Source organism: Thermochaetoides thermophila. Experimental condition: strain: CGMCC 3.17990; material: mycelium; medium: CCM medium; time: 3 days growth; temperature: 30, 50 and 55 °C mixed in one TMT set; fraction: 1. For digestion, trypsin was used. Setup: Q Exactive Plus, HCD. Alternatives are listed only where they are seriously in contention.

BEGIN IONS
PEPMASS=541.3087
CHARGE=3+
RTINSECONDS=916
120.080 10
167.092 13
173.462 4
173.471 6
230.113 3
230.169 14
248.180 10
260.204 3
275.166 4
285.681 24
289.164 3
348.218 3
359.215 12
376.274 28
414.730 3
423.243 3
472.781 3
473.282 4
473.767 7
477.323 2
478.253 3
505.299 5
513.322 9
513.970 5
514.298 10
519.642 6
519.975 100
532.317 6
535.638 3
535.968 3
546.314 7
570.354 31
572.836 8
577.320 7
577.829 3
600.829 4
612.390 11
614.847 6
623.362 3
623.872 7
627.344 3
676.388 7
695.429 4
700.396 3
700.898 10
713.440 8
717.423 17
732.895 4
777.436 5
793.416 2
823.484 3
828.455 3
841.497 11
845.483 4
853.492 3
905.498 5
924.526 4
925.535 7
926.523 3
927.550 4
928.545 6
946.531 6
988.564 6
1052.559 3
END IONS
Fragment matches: imm(F) (120.08); tag ion (230.17); y2++ (285.68); y3++ (359.22); y1 (376.27); y4-NH3++ (414.73); y4++ (423.24); y5++ (473.77); b2 (478.25); b3-CH4SO (513.32); y6-H2O++ (514.30); p-CH4SO+++ (519.98); p-NH3+++ (535.64); p-NH3+++ isotope (535.97); y2 (570.35); y7++ (572.84); b3 (577.32); b4-CH4SO (612.39); y8-NH3++ (614.85); y8++ (623.36); b4 (676.39); y3-NH3 (700.40); b5-CH4SO (713.44); y3 (717.42); b5 (777.44); y4-NH3 (828.46); b6-CH4SO (841.50); y4 (845.48); b6 (905.50); y5 (946.53); b7-CH4SO (988.56); b7 (1052.56)
Proposed sequence: [+229.1629]-M[+15.9949]TVVTQFH[+57.0215]K[+229.1629]
How sure: probable
Modified residues: a TMT 6/10/11-plex tag on the N-terminus, oxidation on M1, carbamidomethylation on H8 and a TMT 6/10/11-plex tag on K9; Calculated monoisotopic mass: 1620.9063 Da; Error: -1.3 ppm; Matched intensity: 71%; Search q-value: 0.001; Source protein: Glucanase (CTHT_0031000, G0S477); Residues whose order the peaks leave open: none